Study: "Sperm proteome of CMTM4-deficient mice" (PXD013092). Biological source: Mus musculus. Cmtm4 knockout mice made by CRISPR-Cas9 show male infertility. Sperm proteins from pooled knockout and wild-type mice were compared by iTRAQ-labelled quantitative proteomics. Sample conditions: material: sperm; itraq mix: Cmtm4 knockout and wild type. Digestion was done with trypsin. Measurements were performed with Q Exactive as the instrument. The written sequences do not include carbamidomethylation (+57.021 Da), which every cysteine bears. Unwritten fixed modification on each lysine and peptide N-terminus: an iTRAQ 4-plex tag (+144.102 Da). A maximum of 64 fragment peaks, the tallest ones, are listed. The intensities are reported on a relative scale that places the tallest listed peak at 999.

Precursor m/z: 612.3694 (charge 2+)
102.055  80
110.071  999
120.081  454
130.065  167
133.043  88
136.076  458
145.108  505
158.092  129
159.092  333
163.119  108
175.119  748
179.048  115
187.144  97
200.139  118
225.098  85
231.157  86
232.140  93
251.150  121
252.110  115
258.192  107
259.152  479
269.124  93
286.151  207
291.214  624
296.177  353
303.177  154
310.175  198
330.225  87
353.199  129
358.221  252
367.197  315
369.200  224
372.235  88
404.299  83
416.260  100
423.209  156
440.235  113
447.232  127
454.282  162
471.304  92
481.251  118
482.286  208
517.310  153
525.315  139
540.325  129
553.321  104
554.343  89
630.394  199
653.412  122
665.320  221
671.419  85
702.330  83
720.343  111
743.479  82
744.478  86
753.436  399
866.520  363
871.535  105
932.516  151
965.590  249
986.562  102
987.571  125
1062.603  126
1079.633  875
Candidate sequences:
1) NVLSLLHQR (confident, 99%)
Modifications: only the fixed ones
Monoisotopic mass: 1222.7268 Da
Mass error: -2.1 ppm
Bond coverage: 7 of 8
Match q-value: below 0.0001
Species: Mus musculus
Explained peaks: {"110.07": "immonium H", "145.11": "cleaved tag", "158.09": "y1-NH3", "175.12": "y1", "231.16": "a1", "259.15": "b1", "286.15": "y2-NH3", "303.18": "y2", "330.23": "a2", "358.22": "b2", "423.21": "y3-NH3", "440.24": "y3", "454.28": "b3-NH3", "471.30": "b3", "525.32": "b8++", "540.33": "b4-H2O", "553.32": "y4", "653.41": "b5-H2O", "671.42": "b5", "753.44": "y6", "866.52": "y7", "965.59": "y8"}